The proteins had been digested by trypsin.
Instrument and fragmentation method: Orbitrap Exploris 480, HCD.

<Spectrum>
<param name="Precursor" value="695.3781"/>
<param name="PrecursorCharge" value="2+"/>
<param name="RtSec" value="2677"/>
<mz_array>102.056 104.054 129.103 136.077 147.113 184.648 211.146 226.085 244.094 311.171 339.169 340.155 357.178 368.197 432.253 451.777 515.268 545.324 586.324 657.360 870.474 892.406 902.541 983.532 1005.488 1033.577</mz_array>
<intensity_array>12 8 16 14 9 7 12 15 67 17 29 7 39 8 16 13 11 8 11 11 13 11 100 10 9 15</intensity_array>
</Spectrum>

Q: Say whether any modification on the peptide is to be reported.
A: No modifications to list.

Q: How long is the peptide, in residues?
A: It has 12 residues.

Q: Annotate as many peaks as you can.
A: 147.113 is y1 +K | 432.253 is y4 +DAV | 545.324 is y5 +I | 902.541 is y8 +PLF | 451.777 is y8^2+ | 1033.577 is y9 +M | 244.094 is b2 +EN | 357.178 is b3 +L | 129.103 is y1-H2O | 226.085 is b2-H2O | 339.169 is b3-H2O | 340.155 is b3-NH3 | 102.056 is a1 | 211.146 is internal-PL | 586.324 is internal-PLFID | 657.360 is internal-PLFIDA | 104.054 is immonium M

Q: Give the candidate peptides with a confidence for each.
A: ENLMPLFIDAVK (high)

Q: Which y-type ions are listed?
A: y1, y4, y5, y8 and y9.

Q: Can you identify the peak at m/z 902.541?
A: Ion: y8. m/z: 902.541. Corresponds to the last 8 residues (PLFIDAVK), charge 1+.